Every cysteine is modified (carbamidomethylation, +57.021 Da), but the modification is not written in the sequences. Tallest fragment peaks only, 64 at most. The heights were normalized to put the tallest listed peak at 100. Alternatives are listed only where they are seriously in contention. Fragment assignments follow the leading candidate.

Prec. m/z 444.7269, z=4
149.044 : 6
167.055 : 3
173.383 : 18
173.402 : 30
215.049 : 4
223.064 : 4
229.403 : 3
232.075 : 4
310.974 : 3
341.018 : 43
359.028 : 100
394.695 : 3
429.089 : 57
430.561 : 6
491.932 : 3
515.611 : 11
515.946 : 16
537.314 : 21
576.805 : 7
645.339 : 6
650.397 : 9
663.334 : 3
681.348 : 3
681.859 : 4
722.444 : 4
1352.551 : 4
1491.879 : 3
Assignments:
mz,ion
232.075,b2
430.561,y12(3+)
491.932,y14(3+)
515.611,y15(3+)
515.946,y15(3+) iso1
537.314,y4
576.805,y11(2+)
645.339,y12(2+)
650.397,y5
Call: ACALAHGEGSTALSFKR, probability 90%
Formula: C75H122N24O24S
Cleavages seen: 6 of 16
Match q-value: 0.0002
Protein: Uncharacterized protein (FEAC_24340, A0A0D8FRA0)
Observed mass: 1774.878 Da
Residues whose order the peaks leave open: A1-C2, L4-A5, G7-A12, S14-R17

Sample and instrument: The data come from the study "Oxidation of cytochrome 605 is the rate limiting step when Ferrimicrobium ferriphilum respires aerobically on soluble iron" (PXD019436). organism=Ferrimicrobium acidiphilum DSM 19497. Conditions of this sample: run type: fraction series; strain: DSM 19497; material: cells; fraction: basic reverse phase fraction 10. Digested with trypsin. Instrument used: Orbitrap Fusion. Fragmentation used: HCD.